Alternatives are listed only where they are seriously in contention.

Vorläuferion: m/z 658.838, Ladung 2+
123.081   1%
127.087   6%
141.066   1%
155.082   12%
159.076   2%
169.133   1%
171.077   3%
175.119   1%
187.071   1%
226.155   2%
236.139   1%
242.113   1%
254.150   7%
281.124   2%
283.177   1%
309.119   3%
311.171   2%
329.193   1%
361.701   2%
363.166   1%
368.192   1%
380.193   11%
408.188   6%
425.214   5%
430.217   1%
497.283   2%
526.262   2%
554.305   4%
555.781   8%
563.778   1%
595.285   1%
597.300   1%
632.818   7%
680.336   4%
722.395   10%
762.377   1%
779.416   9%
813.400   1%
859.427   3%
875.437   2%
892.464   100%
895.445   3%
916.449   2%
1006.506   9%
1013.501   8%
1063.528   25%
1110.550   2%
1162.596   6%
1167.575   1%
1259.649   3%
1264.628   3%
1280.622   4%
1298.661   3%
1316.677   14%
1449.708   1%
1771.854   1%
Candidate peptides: {"GPVGNPGPSGPAGPR": "99%"}
Bonds covered: 9 of 14
Measured neutral mass: 1315.661 Da
Order not fixed by the main ion series: P6-S9, P11-A12, G13-P14
Peak labels: 127.087 a2, 155.082 b2, 175.119 y1, 226.155 a3, 236.139 b3-H2O, 242.113 GPS internal, 254.150 b3, 283.177 a4, 311.171 b4, 329.193 y3, 368.192 PVGN internal, 408.188 b5-NH3, 425.214 b5, 497.283 y5, 554.305 y6, 875.437 y10-NH3, 892.464 y10, 1006.506 y11, 1063.528 y12, 1162.596 y13, 1259.649 y14, 1316.677 precursor

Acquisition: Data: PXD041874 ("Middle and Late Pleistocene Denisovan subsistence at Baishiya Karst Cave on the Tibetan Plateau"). Experimental condition: material: bone; setting: modern reference specimen. The proteins were cleaved with trypsin. The instrument in this experiment was Orbitrap Exploris 480.